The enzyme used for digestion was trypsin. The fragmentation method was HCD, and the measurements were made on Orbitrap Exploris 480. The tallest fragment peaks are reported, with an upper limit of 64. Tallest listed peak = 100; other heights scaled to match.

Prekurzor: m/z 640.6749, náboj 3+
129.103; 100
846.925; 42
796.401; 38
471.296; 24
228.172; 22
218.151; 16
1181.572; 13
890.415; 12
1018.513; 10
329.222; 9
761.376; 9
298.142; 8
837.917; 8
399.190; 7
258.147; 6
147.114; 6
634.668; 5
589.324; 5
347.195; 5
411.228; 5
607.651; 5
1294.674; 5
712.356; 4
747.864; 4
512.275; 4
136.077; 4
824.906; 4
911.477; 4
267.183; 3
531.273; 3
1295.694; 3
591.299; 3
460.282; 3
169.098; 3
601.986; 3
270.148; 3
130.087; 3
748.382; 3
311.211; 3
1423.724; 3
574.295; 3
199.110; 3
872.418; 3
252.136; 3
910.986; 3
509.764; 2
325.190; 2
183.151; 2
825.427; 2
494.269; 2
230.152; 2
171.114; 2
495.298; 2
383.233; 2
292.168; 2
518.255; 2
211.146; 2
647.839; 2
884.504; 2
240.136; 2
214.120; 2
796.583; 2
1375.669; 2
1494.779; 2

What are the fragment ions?
- y1-H2O, 129.103
- y1-NH3, 130.087
- imm. Y, 136.077
- y1, 147.114
- int(PA), 169.098
- int(TP-CO), 171.114
- int(TP), 199.110
- b2-NH3, 211.146
- y2, 218.151
- b2, 228.172
- int(KT), 230.152
- int(KE-H2O), 240.136
- int(TPA-H2O), 252.136
- int(KE), 258.147
- int(TPA), 270.148
- int(YK), 292.168
- int(PAE), 298.142
- b3-H2O, 311.211
- b3, 329.222
- y3, 347.195
- int(TPAE), 399.190
- int(PAEI), 411.228
- y4, 460.282
- y9++, 509.764
- y14+++, 531.273
- int(PAEIY), 574.295
- y5, 589.324
- y10++, 591.299
- y16+++, 607.651
- p-H2O+++, 634.668
- y11++, 647.839
- y12++, 712.356
- y13++, 747.864
- y7, 761.376
- y14++, 796.401
- y15-H2O++, 837.917
- y15++, 846.925
- y8-H2O, 872.418
- b8-H2O, 884.504
- y8, 890.415
- y16++, 910.986
- y9, 1018.513
- y10, 1181.572
- y11, 1294.674
- y12, 1423.724

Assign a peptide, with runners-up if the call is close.
#1 VKTPAEIYKEGDEIEAK	high, 99%